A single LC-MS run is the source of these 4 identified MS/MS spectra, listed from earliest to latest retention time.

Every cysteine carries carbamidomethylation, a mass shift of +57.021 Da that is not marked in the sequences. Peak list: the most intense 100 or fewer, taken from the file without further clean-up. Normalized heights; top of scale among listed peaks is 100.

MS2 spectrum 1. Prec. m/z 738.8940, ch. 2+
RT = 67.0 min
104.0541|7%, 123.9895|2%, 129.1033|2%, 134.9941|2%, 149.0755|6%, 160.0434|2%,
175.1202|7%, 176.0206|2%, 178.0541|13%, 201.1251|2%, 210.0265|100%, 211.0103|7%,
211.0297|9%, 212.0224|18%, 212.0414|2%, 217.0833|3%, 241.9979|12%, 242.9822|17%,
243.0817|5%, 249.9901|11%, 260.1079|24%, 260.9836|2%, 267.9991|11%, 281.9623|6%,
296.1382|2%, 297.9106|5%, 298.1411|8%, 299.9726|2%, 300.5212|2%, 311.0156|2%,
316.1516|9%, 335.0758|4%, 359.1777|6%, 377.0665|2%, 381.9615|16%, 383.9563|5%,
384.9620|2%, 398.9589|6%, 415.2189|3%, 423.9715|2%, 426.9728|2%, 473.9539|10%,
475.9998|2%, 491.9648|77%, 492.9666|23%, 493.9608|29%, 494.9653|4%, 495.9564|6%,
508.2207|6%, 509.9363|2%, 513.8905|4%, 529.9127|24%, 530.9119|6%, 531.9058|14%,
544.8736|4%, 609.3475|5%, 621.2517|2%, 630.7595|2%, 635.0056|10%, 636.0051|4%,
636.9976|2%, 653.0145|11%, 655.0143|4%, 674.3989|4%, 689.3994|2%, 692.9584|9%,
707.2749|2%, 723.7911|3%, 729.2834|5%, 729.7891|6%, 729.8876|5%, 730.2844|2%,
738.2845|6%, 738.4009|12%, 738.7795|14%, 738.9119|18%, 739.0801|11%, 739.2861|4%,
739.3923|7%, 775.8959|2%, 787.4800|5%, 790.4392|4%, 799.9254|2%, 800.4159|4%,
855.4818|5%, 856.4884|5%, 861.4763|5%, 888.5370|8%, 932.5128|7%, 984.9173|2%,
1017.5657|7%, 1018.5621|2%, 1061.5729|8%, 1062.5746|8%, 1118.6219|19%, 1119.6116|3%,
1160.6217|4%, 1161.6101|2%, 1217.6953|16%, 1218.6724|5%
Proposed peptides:
1) MQVTETLNSGLKR (0.99)
Mods: none; Error: -2.1 ppm; Matched intensity: 14%
Assigned peaks: 104.0541 is immonium M | 175.1202 is y1 | 243.0817 is b2-NH3 | 260.1079 is b2 | 359.1777 is b3 | 609.3475 is y11^2 | 674.3989 is y6 | 729.8876 is p-H2O^2 | 787.4800 is y7 | 888.5370 is y8 | 1017.5657 is y9 | 1018.5621 is y9+i | 1118.6219 is y10 | 1217.6953 is y11

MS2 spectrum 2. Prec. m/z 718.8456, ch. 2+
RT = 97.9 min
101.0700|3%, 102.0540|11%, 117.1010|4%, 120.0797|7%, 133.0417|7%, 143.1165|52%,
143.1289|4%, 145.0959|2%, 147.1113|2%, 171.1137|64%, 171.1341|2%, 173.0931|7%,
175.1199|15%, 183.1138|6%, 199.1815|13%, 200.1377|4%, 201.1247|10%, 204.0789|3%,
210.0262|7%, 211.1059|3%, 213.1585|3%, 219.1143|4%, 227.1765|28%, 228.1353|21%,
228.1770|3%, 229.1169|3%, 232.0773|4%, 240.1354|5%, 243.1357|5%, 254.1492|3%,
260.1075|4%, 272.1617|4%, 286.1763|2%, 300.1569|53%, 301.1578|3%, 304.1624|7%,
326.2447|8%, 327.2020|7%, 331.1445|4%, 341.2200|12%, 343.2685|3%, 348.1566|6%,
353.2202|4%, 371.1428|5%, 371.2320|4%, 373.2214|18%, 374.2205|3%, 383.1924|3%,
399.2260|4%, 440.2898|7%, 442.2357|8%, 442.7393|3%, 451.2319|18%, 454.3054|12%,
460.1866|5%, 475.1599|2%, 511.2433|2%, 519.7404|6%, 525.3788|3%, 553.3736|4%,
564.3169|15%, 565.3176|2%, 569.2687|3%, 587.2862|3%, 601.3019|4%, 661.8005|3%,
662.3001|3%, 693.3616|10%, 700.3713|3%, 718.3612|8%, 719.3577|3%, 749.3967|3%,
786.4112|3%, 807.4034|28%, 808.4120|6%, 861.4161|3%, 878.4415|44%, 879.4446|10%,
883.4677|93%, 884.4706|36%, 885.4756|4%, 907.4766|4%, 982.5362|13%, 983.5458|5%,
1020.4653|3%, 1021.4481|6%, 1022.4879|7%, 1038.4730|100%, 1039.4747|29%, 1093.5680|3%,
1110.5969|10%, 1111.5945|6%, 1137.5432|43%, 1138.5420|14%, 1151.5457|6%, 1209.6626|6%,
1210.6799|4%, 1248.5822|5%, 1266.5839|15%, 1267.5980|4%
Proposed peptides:
1) GLEVCANEIFER (0.99)
Mods: only the fixed ones; Error: +0.1 ppm; Matched intensity: 56%
Assigned peaks: 102.0540 is immonium E | 120.0797 is immonium F | 143.1165 is a2 | 171.1137 is b2 | 175.1199 is y1 | 232.0773 is int(CA) | 243.1357 is int(LE) | 260.1075 is int(VC) | 272.1617 is a3 | 300.1569 is b3 | 301.1578 is b3+i | 304.1624 is y2 | 331.1445 is int(VCA) | 371.2320 is a4 | 399.2260 is b4 | 451.2319 is y3 | 460.1866 is int(EVCA) | 475.1599 is int(CANE) | 519.7404 is y8^2 | 564.3169 is y4 | 565.3176 is y4+i | 569.2687 is y9^2 | 693.3616 is y5 | 807.4034 is y6 | 808.4120 is y6+i | 861.4161 is y7-NH3 | 878.4415 is y7 | 879.4446 is y7+i | 1020.4653 is y8-H2O | 1021.4481 is y8-NH3 | 1038.4730 is y8 | 1039.4747 is y8+i | 1137.5432 is y9 | 1138.5420 is y9+i | 1248.5822 is y10-H2O | 1266.5839 is y10 | 1267.5980 is y10+i

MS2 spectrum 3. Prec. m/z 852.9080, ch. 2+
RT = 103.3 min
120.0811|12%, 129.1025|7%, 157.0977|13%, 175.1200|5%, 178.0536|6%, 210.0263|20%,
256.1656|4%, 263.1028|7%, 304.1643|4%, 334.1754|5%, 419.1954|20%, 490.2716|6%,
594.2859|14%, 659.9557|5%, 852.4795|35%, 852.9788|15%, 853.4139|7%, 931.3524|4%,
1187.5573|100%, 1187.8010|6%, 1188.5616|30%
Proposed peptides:
1) GVFDVPEAVETEEQR (0.90)
Mods: none; Error: +0.7 ppm; Matched intensity: 66%
Assigned peaks: 120.0811 is immonium F | 129.1025 is a2 | 157.0977 is b2 | 175.1200 is y1 | 263.1028 is int(FD) | 304.1643 is b3 | 419.1954 is b4 | 594.2859 is y10^2 | 1187.5573 is y10 | 1188.5616 is y10+i

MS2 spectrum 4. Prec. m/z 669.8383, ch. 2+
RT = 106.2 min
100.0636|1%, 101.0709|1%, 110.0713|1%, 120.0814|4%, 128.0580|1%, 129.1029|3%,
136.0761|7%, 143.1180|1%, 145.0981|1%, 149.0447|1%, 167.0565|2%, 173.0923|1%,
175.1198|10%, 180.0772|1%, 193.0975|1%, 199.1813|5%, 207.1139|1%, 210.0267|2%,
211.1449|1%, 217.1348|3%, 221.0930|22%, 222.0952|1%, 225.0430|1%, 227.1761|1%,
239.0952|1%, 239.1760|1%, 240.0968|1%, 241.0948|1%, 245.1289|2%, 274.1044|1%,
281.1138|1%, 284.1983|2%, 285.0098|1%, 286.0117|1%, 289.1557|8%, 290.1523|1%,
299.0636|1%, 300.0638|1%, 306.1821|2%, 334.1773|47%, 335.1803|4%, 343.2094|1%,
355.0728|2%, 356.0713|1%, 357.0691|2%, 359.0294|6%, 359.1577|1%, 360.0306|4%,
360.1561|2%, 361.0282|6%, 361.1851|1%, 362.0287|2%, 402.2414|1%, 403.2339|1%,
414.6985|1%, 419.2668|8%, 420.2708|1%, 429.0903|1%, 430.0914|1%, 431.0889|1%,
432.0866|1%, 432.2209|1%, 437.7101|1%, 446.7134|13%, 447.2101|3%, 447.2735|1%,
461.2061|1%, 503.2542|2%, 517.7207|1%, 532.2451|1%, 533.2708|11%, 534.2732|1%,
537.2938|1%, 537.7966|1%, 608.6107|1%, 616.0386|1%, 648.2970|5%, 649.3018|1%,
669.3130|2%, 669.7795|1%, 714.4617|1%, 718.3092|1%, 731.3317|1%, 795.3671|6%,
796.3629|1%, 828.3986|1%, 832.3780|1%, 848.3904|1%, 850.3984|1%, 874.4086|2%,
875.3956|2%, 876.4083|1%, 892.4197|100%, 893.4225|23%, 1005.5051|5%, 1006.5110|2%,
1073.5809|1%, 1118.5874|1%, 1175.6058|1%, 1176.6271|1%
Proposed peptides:
1) YGLIPFDTAADR (0.99)
Mods: none; Error: +0.4 ppm; Matched intensity: 78%
Assigned peaks: 120.0814 is immonium F | 136.0761 is immonium Y | 145.0981 is int(TA-CO) | 173.0923 is int(TA) | 175.1198 is y1 | 193.0975 is a2 | 199.1813 is int(LI-CO) | 211.1449 is int(IP) | 217.1348 is int(PF-CO) | 221.0930 is b2 | 222.0952 is b2+i | 227.1761 is int(LI) | 245.1289 is int(PF) | 284.1983 is int(GLI) | 306.1821 is a3 | 334.1773 is b3 | 335.1803 is b3+i | 359.1577 is int(DTAA) | 360.1561 is int(PFD) | 361.1851 is y3 | 432.2209 is y4 | 437.7101 is y8-H2O^2 | 446.7134 is y8^2 | 461.2061 is int(PFDT) | 503.2542 is y9^2 | 532.2451 is int(PFDTA) | 533.2708 is y5 | 534.2732 is y5+i | 648.2970 is y6 | 649.3018 is y6+i | 795.3671 is y7 | 874.4086 is y8-H2O | 875.3956 is y8-NH3 | 892.4197 is y8 | 893.4225 is y8+i | 1005.5051 is y9 | 1006.5110 is y9+i | 1118.5874 is y10 | 1175.6058 is y11

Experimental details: The protease here was trypsin. The peptides were measured on Q Exactive.